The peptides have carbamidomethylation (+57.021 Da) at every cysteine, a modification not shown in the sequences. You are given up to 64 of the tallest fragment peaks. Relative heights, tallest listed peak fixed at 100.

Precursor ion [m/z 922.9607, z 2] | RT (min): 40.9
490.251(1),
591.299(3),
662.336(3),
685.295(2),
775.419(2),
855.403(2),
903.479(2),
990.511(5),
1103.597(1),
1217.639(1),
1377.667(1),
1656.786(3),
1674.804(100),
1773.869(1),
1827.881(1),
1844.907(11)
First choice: AVPAECNLSQLATDEVK 0.99
Modifications: only the fixed ones
Calculated monoisotopic mass: 1843.8986 Da
Error: +4.5 ppm
Backbone bonds with an ion: 11 of 16
Protein match: T9SS C-terminal target domain-containing protein (D1632_13320, A0A3M7L755)
Position in protein: 766-782
Stretches of unproven order: P3-E5, D14-K17
Fragment ions:
490.251 y4
591.299 y5
662.336 y6
775.419 y7
903.479 y8
990.511 y9
1103.597 y10
1217.639 y11
1377.667 y12
1674.804 y15
1773.869 y16
855.403 b8
1656.786 y15-H2O
1844.907 parent
685.295 internal PAECNL

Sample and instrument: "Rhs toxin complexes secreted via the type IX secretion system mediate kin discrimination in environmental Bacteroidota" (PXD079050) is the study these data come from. The sample is from Chryseobacterium nematophagum. The protein sample was treated with trypsin for digestion. The mass spectrometer used for acquisition was timsTOF HT.